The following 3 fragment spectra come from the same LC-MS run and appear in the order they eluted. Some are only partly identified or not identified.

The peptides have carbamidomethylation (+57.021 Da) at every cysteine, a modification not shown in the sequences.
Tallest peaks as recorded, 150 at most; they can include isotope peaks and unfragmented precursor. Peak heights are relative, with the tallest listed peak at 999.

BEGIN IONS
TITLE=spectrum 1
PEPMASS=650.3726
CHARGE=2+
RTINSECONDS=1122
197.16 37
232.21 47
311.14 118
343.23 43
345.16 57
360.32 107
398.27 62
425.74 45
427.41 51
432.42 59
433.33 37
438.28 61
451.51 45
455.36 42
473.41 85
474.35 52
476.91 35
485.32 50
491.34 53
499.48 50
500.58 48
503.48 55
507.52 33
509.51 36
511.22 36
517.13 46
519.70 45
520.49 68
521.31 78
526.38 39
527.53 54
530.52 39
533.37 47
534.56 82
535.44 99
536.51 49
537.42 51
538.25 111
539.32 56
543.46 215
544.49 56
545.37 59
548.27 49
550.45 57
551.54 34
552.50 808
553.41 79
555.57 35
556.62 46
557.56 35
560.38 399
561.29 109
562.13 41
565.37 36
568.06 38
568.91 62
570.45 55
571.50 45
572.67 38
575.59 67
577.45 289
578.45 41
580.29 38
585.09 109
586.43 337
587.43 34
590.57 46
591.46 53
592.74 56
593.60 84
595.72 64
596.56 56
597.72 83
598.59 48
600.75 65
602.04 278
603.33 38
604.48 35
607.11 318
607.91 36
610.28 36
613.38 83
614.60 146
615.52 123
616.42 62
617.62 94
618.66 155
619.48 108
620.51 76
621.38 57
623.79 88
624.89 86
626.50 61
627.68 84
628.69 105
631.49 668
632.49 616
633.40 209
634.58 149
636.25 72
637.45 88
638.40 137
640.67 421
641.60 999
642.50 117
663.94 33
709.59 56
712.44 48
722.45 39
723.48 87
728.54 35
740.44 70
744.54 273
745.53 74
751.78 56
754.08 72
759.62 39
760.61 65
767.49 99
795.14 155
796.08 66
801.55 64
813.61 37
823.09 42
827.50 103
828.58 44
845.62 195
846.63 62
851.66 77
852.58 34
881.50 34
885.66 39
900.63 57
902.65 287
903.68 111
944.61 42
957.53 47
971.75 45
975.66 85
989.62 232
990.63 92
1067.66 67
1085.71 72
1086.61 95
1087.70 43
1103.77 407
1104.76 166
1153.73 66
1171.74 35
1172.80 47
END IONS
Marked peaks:
360.32	y3
473.41	y4
560.38	y5
631.49	y6
744.54	y7
845.62	y8
902.65	y9
989.62	y10
1103.77	y11
552.50	y11 2+
602.04	y12 2+
197.16	b2
311.14	b3
398.27	b4
740.44	b8
827.50	b9
1153.73	b12
577.45	b12 2+
1085.71	y11-H2O
438.28	b5-NH3
538.25	b6-H2O
722.45	b8-H2O
723.48	b8-NH3
543.46	y5-NH3 or y11-H2O 2+
641.60	prec-H2O 2+
561.29	y5 13C
745.53	y7 13C
846.63	y8 13C
903.68	y9 13C
990.63	y10 13C
1104.76	y11 13C
Best hit: PVNSGTLASLGRK, 99%
PTMs: none | Precursor neutral mass: 1298.731 Da | Order taken from the database: G11-R12

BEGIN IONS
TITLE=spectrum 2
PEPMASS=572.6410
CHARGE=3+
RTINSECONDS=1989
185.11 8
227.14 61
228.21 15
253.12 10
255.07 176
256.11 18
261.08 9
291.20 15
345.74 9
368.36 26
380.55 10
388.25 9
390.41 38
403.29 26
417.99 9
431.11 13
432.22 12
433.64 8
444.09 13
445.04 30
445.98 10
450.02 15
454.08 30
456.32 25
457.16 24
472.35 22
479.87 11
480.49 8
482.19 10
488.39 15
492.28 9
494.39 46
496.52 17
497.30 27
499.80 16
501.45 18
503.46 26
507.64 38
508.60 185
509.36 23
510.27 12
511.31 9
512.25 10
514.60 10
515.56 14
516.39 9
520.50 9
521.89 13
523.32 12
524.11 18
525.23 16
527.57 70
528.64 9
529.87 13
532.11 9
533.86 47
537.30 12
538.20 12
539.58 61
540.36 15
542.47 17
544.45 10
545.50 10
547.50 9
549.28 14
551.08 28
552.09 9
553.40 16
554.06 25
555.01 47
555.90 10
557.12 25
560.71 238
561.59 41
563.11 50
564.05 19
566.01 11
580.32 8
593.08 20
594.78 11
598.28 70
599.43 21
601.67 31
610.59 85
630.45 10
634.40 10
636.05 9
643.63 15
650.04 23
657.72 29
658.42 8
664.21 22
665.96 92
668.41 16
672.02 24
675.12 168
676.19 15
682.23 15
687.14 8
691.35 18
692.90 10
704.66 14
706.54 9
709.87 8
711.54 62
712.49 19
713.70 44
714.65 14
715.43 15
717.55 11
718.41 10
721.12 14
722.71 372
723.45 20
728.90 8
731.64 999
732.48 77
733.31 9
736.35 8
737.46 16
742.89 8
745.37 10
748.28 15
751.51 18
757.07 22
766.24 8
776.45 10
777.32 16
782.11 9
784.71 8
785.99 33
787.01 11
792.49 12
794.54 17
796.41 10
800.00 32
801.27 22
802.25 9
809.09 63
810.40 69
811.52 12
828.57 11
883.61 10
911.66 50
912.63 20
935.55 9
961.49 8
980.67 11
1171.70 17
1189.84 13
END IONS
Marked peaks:
390.41	y4
527.57	y5
711.54	y7
911.66	y9
456.32	y9 2+
610.59	y12 2+
675.12	y13 2+
731.64	y14 2+
255.07	b2
368.36	b3
497.30	b4
454.08	b8 2+
503.46	b9 2+
664.21	b12 2+
713.70	b13 2+
757.07	b14 2+
665.96	y13-H2O 2+
722.71	y14-H2O 2+
528.64	y5 13C
712.49	y7 13C
912.63	y9 13C
Best hit: (+26.02)-VELENGHTVLAHVSGK, 65%; alternatively something else, 35%
Precursor neutral mass: 1714.901 Da

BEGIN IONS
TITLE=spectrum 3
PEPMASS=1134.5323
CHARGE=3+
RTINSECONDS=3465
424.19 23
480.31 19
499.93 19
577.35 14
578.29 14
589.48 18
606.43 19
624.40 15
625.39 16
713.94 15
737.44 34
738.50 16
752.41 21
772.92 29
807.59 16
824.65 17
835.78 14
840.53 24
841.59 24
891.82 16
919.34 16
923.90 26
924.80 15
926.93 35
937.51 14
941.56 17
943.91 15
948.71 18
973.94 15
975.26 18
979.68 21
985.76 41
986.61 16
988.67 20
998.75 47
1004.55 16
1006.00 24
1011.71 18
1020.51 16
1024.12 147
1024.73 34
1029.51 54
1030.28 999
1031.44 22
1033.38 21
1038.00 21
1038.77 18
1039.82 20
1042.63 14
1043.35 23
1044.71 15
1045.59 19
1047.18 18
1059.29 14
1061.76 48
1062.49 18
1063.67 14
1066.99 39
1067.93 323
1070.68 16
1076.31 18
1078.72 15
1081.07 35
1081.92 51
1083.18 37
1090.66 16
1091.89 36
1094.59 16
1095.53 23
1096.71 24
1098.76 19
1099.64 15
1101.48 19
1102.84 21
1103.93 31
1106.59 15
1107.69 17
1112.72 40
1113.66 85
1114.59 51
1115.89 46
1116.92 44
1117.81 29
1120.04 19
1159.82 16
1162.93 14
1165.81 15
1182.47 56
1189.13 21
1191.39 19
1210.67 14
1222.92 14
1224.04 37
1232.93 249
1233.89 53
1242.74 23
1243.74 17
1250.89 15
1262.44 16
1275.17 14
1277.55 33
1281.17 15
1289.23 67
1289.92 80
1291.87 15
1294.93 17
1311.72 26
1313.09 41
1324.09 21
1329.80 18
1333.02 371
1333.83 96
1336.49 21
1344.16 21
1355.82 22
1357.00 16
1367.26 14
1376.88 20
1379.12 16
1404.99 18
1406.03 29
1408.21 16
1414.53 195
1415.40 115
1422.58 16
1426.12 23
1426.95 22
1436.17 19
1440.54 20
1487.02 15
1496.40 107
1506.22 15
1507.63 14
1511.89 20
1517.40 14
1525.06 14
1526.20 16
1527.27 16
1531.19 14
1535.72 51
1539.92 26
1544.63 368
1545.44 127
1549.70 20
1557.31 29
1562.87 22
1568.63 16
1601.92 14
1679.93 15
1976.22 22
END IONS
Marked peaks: no ion series assigned
Best hit: none found
Precursor neutral mass: 3400.575 Da

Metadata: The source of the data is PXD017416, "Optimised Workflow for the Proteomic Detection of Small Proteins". Sampled organism(s): Bacillus subtilis subsp. subtilis str. 168. Experimental condition: strain: 168 trp+; material: cells (intracellular proteins); extract: Lys-C digest; method: LTQ Orbitrap Elite, CID. Tandem mass spectra were obtained by CID. Expect fragment mass errors of up to 0.5 m/z.